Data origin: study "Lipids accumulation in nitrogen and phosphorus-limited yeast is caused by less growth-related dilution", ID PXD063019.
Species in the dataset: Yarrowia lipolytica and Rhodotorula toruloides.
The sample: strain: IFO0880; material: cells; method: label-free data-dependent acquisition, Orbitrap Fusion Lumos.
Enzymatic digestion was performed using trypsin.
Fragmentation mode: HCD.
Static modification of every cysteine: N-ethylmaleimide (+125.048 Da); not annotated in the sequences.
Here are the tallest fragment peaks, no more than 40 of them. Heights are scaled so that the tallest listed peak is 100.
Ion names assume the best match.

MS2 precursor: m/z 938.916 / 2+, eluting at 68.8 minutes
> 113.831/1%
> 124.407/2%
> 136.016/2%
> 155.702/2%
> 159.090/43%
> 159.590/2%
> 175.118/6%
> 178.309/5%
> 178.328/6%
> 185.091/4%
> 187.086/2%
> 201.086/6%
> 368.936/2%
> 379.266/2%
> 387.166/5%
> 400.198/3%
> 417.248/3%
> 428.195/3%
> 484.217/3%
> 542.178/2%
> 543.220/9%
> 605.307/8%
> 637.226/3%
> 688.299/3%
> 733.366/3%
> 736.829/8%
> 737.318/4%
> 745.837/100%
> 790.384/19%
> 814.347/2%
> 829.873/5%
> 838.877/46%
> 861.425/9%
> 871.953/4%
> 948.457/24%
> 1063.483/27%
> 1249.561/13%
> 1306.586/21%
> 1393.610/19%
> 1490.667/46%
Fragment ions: 175.118 -> y1 +R, 417.248 -> y3 +LE, 605.307 -> y5 +GM, 733.366 -> y6 +Q, 790.384 -> y7 +G, 861.425 -> y8 +A, 948.457 -> y9 +S, 1063.483 -> y10 +D, 1249.561 -> y11 +W, 1306.586 -> y12 +G, 1393.610 -> y13 +S, 1490.667 -> y14 +P, 745.837 -> y14++, 838.877 -> y15++ +W, 201.086 -> b2 +AE, 387.166 -> b3 +W, 484.217 -> b4 +P, 814.347 -> b7 +SGW, 688.299 -> y13-H2O++, 736.829 -> y14-H2O++, 737.318 -> y14-NH3++, 829.873 -> y15-H2O++, 185.091 -> internal PS, 428.195 -> internal WPSG, 543.220 -> internal PSGWD, 159.090 -> immonium W
Likeliest peptide: AEWPSGWDSAGQGMLER (prob. 99%)
Modifications: none; Elemental formula: C81H117N23O27S; Calculated monoisotopic mass: 1875.8210 Da; Matched intensity: 92%; Bonds covered: 13 of 16; From protein: Myosin-binding domain-containing protein (FGENESH: predicted gene_2.281, A0A0K3CDJ2); Species: Rhodotorula toruloides; Observed mass: 1875.817 Da